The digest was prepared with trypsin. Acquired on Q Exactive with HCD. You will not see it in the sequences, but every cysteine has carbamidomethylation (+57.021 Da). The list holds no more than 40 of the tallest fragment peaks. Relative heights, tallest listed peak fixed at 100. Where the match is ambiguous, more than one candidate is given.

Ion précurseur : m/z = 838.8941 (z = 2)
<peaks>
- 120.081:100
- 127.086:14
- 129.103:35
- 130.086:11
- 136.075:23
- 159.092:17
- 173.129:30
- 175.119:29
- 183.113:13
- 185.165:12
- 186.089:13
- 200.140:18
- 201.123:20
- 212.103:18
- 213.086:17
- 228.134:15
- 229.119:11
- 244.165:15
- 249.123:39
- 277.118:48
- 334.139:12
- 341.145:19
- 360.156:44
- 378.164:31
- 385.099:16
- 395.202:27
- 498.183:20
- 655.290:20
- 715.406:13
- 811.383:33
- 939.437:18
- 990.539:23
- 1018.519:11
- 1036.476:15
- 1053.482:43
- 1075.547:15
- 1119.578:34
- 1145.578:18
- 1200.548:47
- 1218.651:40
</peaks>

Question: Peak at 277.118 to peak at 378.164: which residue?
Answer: The two peaks differ by 101.046; this matches threonine (T), residue mass 101.048.

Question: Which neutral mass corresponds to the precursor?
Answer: First m/z − 1.00728, then × 2: 1675.774 Da.

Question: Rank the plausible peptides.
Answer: FETVFNQGVMEGYR 99%

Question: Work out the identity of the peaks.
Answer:
  175.119 y1
  395.202 y3
  655.290 y5
  811.383 y7
  939.437 y8
  1053.482 y9
  1200.548 y10
  277.118 b2
  378.164 b3
  360.156 b3-H2O
  249.123 a2
  173.129 int. TV-CO
  183.113 int. TV-H2O
  186.089 int. QG
  201.123 int. TV
  120.081 Imm-F
  136.075 Imm-Y

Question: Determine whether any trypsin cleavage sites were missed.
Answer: The peptide contains none.